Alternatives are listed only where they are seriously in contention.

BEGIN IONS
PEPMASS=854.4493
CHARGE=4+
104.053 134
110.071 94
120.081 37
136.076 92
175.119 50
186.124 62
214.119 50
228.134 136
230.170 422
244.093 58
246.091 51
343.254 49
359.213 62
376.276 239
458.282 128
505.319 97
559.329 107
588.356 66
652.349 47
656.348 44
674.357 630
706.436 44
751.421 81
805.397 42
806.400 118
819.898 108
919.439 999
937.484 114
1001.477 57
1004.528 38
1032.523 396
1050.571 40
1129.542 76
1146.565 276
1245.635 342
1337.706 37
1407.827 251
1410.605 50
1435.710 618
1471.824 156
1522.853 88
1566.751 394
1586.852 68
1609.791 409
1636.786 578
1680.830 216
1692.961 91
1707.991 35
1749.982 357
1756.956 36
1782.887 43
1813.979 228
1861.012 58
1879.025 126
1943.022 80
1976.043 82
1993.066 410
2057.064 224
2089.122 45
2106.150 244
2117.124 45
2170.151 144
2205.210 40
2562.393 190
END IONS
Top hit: [+229.1629]-EVTDMNLNVINEGGIDK[+229.1629]LGEYM[+15.9949]EK[+229.1629] (near certain)
Formula: C139[13C]12H247N32[15N]3O49S2
Calculated monoisotopic mass: 3413.7667 Da
Explained intensity: 69%
Taxon: Homo sapiens
Precursor neutral mass: 3413.768 Da
Stretches of unproven order: G14-I15, K17-L18, G19-Y21
Fragment annotation:
919.439 b6
674.357 b4
230.170 tag ion
1993.066 y14-CH4SO
1032.523 b7
1749.982 y12-CH4SO
1245.635 b9
1146.565 b8
1407.827 y8-CH4SO
2106.150 y15-CH4SO
376.276 y1
1813.979 y12
2057.064 y14
1471.824 y8
2170.151 y15
228.134 NL internal
104.053 imm. M
458.282 b2
1879.025 y13-CH4SO
937.484 y6-CH4SO
559.329 b3
505.319 y2
136.076 imm. Y
1692.961 y11-CH4SO
1522.853 y9-CH4SO
751.421 y4-CH4SO
1943.022 y13
1129.542 b8-NH3
1586.852 y9
588.356 y3-CH4SO
186.124 NV-CO internal
359.213 b1
244.093 NE internal
1001.477 y6
246.091 MN internal
214.119 NV internal
652.349 y3
656.348 b4-H2O
805.397 b5
2205.210 y16-CH4SO
1050.571 y7-CH4SO
1004.528 a7
1756.956 y11

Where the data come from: This one is from Homo sapiens. Conditions of this sample: material: esophageal biopsy; multiplexed: Barrett's esophagus, paired adjacent normal and non-Barrett's control biopsies. Digestion was done with trypsin. Tandem mass spectra were obtained on Q Exactive HF-X. Multiply charged fragments may be listed at their singly charged m/z, since the data were charge-deconvoluted.